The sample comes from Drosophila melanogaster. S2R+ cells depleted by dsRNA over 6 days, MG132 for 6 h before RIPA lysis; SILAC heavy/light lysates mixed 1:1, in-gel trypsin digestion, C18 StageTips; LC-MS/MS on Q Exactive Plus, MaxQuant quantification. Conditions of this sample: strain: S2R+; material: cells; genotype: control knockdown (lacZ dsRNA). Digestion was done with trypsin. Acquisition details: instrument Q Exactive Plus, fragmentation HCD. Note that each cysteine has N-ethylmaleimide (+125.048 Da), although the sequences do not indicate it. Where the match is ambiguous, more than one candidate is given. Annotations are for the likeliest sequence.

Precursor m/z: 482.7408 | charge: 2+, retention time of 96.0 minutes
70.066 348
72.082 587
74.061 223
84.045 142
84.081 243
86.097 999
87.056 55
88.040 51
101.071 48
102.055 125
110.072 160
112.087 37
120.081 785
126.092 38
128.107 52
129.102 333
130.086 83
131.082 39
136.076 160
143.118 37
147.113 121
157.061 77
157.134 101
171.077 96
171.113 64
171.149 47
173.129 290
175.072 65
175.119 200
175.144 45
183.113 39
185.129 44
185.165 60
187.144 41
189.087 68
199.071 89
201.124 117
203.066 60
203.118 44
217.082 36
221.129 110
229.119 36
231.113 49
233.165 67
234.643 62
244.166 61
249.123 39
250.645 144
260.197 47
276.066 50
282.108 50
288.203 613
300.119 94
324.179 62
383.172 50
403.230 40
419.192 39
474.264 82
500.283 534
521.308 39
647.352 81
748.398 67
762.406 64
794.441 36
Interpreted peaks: 70.066 = imm P; 74.061 = imm T; 84.045 = imm E-H2O; 86.097 = imm L/I; 88.040 = imm D; 102.055 = a1; 112.087 = imm R-NH3; 120.081 = imm F; 175.119 = y1; 189.087 = a2; 199.071 = b2-H2O; 201.124 = internal DI-CO; 217.082 = b2; 221.129 = internal TF-CO; 229.119 = internal DI; 231.113 = internal TF-H2O; 249.123 = internal TF; 250.645 = y4²⁺; 288.203 = y2; 300.119 = b3-H2O; 324.179 = y5²⁺; 403.230 = y3; 500.283 = y4; 647.352 = y5; 748.398 = y6
Top candidate: ESTFPDIR
Certainty: very high
Chemical formula: C42H65N11O15; Monoisotopic mass: 963.4662 Da; Mass error: +0.9 ppm; Intensity explained: 58%; Source protein: Ectopic P granules protein 5 homolog (Epg5, Q9VE34); Location: 2413-2420; Protein's organism: Drosophila melanogaster; Measured neutral mass: 963.467 Da